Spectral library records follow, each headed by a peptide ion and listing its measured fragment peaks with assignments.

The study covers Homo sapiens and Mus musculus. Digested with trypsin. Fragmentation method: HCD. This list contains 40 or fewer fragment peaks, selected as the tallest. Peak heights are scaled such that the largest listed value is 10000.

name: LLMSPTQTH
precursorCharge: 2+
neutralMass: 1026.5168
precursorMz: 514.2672
mz: [110.071, 120.081, 129.066, 129.102, 130.086, 136.075, 143.118, 147.113, 156.077, 169.133, 193.097, 196.144, 197.128, 198.086, 199.180, 214.155, 217.137, 224.139, 227.175, 233.128, 242.150, 244.165, 257.124, 292.145, 301.186, 393.679, 462.240, 526.234, 583.283, 598.357, 604.275, 605.282, 632.319, 670.314, 689.295, 697.425, 722.353, 783.350, 786.351, 801.354]
rel_int: [1025, 1327, 2073, 2578, 1141, 2290, 1764, 1892, 1798, 1647, 2247, 4744, 4346, 1299, 10000, 9829, 952, 1661, 5278, 1250, 944, 2959, 1616, 1318, 1339, 4121, 1257, 2012, 4761, 1935, 1654, 2448, 1016, 3813, 1812, 2925, 6577, 1556, 8735, 5405]
ion: ["imm. H", null, null, null, null, null, null, null, "y1", null, null, null, null, null, "a2", null, null, null, "b2", null, null, null, "y2", "y5 2+", null, null, null, null, "y5", null, null, null, null, "y6", null, null, null, "y7-H2O", null, "y7"]
Estimated confidence: secure, 99%

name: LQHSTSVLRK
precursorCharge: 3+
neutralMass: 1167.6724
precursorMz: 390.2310
mz: [110.071, 129.101, 131.118, 221.104, 222.848, 238.161, 242.152, 416.298, 444.977, 455.259, 464.272, 515.367, 519.295, 519.788, 602.397, 662.366, 703.448, 790.481]
rel_int: [10000, 2222, 3328, 2271, 1737, 1359, 1520, 5190, 1678, 2446, 4001, 3694, 3333, 3555, 4863, 2068, 2078, 5879]
ion: ["imm. H", "y1-H2O", null, null, null, null, "b2", "y3", null, null, "y8 2+", "y4", "y9-H2O 2+", "y9-NH3 2+", "y5", null, "y6", "y7"]
Estimated confidence: secure, 99%

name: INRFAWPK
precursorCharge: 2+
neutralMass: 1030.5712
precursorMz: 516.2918
mz: [110.071, 115.087, 120.081, 129.102, 130.065, 130.086, 136.076, 141.102, 143.081, 143.117, 147.077, 147.113, 159.092, 169.097, 173.128, 175.119, 199.180, 200.139, 201.122, 214.118, 226.154, 244.165, 260.196, 312.155, 380.716, 443.736, 537.785, 571.347, 602.341, 752.381, 760.426, 761.419, 768.370, 788.419, 804.415, 840.468, 903.478, 918.492, 927.490, 1074.557]
rel_int: [2656, 1131, 3376, 4937, 1342, 2042, 2134, 1727, 856, 823, 1125, 4600, 1702, 1504, 886, 2280, 1047, 793, 858, 877, 1947, 7349, 843, 831, 976, 948, 865, 1399, 2791, 814, 5913, 976, 1281, 10000, 1290, 1015, 1003, 916, 1532, 838]
ion: [null, null, "imm. F", "y1-H2O", null, "y1-NH3", null, null, null, null, null, "y1", "imm. W", null, null, null, null, "a2", null, null, "y2-H2O", "y2", null, null, null, null, null, null, "b5", null, "a6", null, null, "b6", null, null, null, "y7", null, null]
Estimated confidence: secure, 99%

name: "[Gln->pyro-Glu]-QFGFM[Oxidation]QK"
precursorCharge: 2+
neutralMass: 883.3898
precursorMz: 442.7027
mz: [110.071, 120.081, 127.086, 129.066, 129.102, 130.066, 130.086, 136.076, 143.118, 145.098, 147.113, 157.134, 171.113, 175.119, 177.103, 186.089, 199.180, 201.124, 205.097, 217.134, 231.112, 233.165, 244.164, 251.069, 258.145, 259.109, 275.169, 285.135, 329.153, 398.222, 422.209, 435.203, 562.302, 569.278, 626.295, 671.360, 742.441, 757.423, 770.432, 788.422]
rel_int: [2766, 10000, 883, 611, 3008, 972, 1873, 3191, 3223, 577, 2659, 529, 864, 837, 1982, 750, 498, 769, 677, 596, 3877, 525, 728, 540, 1125, 1135, 571, 936, 570, 750, 1656, 660, 1080, 636, 1869, 2573, 1997, 1084, 981, 743]
ion: [null, "imm. F", null, null, "y1-H2O", null, "y1-NH3", null, null, null, "y1", null, null, null, "internal-FG-CO", null, null, null, "internal-FG", null, "a2", null, null, null, "y2-NH3", "b2", "y2", null, null, null, "y3", null, "y5-CH4SO", "y4", "y5", null, null, null, null, null]
Estimated confidence: secure, 99%